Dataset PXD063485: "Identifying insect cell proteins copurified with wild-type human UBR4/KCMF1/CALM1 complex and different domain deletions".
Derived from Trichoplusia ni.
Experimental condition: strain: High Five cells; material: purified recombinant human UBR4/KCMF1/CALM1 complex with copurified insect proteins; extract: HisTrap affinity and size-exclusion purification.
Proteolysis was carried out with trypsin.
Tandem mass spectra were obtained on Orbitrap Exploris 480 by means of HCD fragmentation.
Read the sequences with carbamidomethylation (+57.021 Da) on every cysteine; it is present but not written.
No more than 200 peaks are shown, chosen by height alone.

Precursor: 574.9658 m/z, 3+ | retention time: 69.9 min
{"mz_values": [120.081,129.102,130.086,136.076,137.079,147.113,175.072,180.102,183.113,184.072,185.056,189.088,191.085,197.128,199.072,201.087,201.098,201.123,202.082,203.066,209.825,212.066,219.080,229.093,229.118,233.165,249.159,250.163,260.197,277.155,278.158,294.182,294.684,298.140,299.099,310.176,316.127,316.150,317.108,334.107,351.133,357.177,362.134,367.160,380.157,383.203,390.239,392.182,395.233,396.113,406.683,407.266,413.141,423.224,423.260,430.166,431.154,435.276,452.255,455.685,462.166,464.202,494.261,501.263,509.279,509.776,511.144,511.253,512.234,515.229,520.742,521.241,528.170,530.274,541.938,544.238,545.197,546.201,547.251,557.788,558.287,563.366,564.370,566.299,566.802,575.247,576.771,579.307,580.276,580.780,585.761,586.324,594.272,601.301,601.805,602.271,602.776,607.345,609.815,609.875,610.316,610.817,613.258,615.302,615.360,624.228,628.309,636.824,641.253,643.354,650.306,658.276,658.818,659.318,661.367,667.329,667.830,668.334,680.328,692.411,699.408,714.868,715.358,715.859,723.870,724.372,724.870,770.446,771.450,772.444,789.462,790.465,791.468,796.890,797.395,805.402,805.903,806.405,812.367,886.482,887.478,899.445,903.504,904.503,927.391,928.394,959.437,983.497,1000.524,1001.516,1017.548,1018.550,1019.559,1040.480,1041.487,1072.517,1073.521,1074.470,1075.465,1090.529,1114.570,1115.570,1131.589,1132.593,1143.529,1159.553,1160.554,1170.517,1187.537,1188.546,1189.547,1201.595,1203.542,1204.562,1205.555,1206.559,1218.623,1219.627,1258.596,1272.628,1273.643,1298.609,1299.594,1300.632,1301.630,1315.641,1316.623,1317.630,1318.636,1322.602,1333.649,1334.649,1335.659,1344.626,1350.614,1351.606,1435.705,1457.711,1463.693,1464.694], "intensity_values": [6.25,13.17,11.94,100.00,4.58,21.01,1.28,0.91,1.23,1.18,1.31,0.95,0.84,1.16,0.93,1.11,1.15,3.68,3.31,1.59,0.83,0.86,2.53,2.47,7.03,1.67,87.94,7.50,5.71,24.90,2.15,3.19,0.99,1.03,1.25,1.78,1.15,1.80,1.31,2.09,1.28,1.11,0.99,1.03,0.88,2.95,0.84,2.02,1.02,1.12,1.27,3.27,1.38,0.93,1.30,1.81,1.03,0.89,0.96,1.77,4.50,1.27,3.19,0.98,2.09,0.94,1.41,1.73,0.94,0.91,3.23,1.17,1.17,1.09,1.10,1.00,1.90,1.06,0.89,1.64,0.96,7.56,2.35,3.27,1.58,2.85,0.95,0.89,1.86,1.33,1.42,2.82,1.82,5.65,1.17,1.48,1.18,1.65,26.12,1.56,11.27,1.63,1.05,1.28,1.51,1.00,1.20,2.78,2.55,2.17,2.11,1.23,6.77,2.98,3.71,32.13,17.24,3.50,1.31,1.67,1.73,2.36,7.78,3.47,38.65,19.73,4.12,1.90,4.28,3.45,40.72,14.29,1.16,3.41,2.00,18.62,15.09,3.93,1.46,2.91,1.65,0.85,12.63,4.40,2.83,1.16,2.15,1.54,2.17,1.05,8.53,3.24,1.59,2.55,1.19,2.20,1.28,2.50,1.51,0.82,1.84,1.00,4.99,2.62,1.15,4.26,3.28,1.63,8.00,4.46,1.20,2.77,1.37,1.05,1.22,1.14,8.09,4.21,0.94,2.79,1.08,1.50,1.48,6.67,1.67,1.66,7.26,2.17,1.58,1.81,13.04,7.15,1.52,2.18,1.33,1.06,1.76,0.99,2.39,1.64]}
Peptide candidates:
- IYIDSNNNPERFLK 99%
PTMs: none
Chemical formula: C77H119N21O24
Backbone bonds with an ion: 13 of 13
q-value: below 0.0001
Taxon: Trichoplusia ni
Measured neutral mass: 1721.876 Da
Order not shown by the fragments: none
Peak assignments:
147.113: y1 +K
260.197: y2 +L
407.266: y3 +F
563.366: y4 +R
692.411: y5 +E
789.462: y6 +P
395.233: y6++
903.504: y7 +N
452.255: y7++
1017.548: y8 +N
509.279: y8++
1131.589: y9 +N
566.299: y9++
1218.623: y10 +S
609.815: y10++
1333.649: y11 +D
667.329: y11++
723.870: y12++ +I
805.402: y13++ +Y
277.155: b2 +IY
390.239: b3 +I
1316.623: b11
658.818: b11++
1463.693: b12 +F
129.102: y1-H2O
130.086: y1-NH3
771.450: y6-H2O
886.482: y7-NH3
1000.524: y8-NH3
1114.570: y9-NH3
557.788: y9-NH3++
1201.595: y10-NH3
601.301: y10-NH3++
1315.641: y11-H2O
714.868: y12-H2O++
715.358: y12-NH3++
796.890: y13-NH3++
1298.609: b11-H2O
1299.594: b11-NH3
650.306: b11-NH3++
249.159: a2
1435.705: a12
175.072: internal DS-CO
184.072: internal SN-H2O
185.056: internal DS-H2O
201.098: internal NN-CO
201.123: internal ID-CO
202.082: internal SN
203.066: internal DS
229.093: internal NN
229.118: internal ID
298.140: internal IDS-H2O
299.099: internal DSN-H2O
316.127: internal SNN
316.150: internal IDS
317.108: internal DSN
383.203: internal PER
392.182: internal YID
430.166: internal SNNN
431.154: internal DSNN
530.274: internal PERF
643.354: internal PERFL
120.081: immonium F
136.076: immonium Y
137.079: immonium Y M+1
250.163: a2 M+1
278.158: b2 M+1
509.776: y8++ M+1
558.287: y9-NH3++ M+1
564.370: y4 M+1
566.802: y9++ M+1
601.805: y10-NH3++ M+1
610.316: y10++ M+1
610.817: y10++ M+2
659.318: b11++ M+1
667.830: y11++ M+1
668.334: y11++ M+2
715.859: y12-NH3++ M+1
724.372: y12++ M+1
724.870: y12++ M+2
790.465: y6 M+1
791.468: y6 M+2
797.395: y13-NH3++ M+1
805.903: y13++ M+1
806.405: y13++ M+2
887.478: y7-NH3 M+1
904.503: y7 M+1
1018.550: y8 M+1
1019.559: y8 M+2
1115.570: y9-NH3 M+1
1132.593: y9 M+1
1219.627: y10 M+1
1317.630: b11 M+1
1318.636: b11 M+2
1334.649: y11 M+1
1335.659: y11 M+2
1464.694: b12 M+1